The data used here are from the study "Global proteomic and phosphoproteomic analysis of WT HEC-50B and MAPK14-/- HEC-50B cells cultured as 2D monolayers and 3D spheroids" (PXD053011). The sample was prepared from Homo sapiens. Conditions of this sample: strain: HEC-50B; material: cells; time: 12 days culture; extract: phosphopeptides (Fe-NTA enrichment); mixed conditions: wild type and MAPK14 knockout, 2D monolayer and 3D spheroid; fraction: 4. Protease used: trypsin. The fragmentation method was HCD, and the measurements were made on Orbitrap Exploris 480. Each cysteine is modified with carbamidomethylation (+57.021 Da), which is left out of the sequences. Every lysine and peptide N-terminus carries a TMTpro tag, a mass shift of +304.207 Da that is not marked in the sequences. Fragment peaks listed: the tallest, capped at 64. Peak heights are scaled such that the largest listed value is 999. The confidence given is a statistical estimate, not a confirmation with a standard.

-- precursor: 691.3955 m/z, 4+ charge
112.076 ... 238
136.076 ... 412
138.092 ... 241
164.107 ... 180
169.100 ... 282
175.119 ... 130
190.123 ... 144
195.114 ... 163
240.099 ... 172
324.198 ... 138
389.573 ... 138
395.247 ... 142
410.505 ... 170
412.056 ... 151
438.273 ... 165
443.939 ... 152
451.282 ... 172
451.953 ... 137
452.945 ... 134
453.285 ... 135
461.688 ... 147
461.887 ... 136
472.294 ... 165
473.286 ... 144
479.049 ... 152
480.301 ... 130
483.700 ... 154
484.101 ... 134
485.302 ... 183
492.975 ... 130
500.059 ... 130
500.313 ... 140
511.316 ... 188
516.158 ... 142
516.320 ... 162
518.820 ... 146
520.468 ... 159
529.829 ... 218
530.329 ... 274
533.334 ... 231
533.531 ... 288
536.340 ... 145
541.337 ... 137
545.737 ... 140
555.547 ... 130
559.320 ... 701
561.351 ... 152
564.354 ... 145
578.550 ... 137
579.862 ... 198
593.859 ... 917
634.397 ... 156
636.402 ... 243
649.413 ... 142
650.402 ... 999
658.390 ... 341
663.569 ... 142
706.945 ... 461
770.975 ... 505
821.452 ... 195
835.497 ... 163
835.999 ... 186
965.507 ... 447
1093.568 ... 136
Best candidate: LLREELQLLQEQGSYVGEVVR (strong)
Mods: only the fixed ones | Molecular formula: C116[13C]7H205N31[15N]2O38 | Calculated monoisotopic mass: 2761.5299 Da | Share of listed intensity explained: 44% | From protein: 26S proteasome regulatory subunit 8 (PSMC5, P62195) | Location: 58-78 | Organism: Homo sapiens | Observed mass: 2761.553 Da
Peak identities:
m/z 136.076: imm Y
m/z 175.119: y1+
m/z 473.286: b5++
m/z 529.829: b6++
m/z 530.329: b6++ 13C
m/z 559.320: y5+
m/z 593.859: b7++
m/z 650.402: b8++
m/z 658.390: y6+
m/z 706.945: b9++
m/z 770.975: b10++
m/z 821.452: y7+
m/z 835.497: b11++
m/z 835.999: b11++ 13C
m/z 965.507: y9+
m/z 1093.568: y10+